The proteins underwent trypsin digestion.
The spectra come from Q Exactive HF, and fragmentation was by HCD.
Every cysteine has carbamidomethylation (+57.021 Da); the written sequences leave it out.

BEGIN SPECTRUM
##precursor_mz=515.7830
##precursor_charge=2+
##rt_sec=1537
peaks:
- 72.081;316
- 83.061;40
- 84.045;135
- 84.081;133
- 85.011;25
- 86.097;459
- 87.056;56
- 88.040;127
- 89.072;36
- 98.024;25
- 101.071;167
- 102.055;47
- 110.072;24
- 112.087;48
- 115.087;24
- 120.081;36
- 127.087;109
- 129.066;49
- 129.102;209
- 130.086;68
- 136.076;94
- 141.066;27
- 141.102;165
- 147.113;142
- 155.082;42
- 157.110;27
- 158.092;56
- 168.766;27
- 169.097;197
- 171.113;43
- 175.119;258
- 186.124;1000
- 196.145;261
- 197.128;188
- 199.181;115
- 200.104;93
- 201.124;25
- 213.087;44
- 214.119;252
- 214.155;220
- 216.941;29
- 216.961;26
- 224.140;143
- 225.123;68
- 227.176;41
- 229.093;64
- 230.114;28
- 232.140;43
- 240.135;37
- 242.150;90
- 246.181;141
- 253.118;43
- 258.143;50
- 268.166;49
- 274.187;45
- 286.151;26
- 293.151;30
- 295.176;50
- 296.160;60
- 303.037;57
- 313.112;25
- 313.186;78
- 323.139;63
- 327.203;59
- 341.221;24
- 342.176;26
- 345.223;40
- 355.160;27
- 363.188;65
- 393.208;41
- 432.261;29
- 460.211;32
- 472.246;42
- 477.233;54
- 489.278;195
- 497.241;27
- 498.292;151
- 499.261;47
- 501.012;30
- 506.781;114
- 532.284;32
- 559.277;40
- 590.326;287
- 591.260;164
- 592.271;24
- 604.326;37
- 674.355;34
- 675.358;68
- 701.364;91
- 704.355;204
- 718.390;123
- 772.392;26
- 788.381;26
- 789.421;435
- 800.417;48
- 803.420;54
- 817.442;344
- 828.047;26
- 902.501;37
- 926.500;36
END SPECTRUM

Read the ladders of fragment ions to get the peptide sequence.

Precursor m/z = 515.7830, charge = 2+, neutral mass = 1029.551 Da.

y ions, from the C-terminus, starting at water plus a proton (19.018):
y1 175.119: +156.101 = R
y2 232.140: +57.021 = G
y3 345.223: +113.083 = L/I
y4 432.261: +87.038 = S
y5 489.278: +57.017 = G
y6 590.326: +101.048 = T
y7 718.390: +128.064 = Q
y8 789.421: +71.031 = A
y9 902.501: +113.080 = L/I
Gap from the last y ion to MH+: 128.06 = Q

From the N-terminus, the b series, with one proton (1.007) as its origin:
b2 242.150: +241.143 = a gap, perhaps L/I + Q
b3 313.186: +71.036 = A

Assigned peptide QLAQTGSLGR, theoretical mass 1029.557 Da. The steps do not tell L from I, so the letters chosen there are not shown by the ladders.

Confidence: probable, 90%
Ion assignments: 86.097 imm(L/I), 789.421 y8, 590.326 y6, 175.119 y1, 214.155 a2, 489.278 y5, 101.071 a1, 224.140 b2-H2O, 84.045 imm(Q-NH3), 718.390 y7, 506.781 precursor-H2O(2+), 701.364 y7-NH3, 242.150 b2, 313.186 b3, 225.123 b2-NH3, 296.160 b3-NH3, 158.092 y1-NH3, 295.176 b3-H2O, 258.143 GSL internal, 112.087 imm(R-NH3), 232.140 y2, 472.246 y5-NH3, 345.223 y3, 902.501 y9, 240.135 GSL-H2O internal, 432.261 y4, 157.110 y1-H2O, 772.392 y8-NH3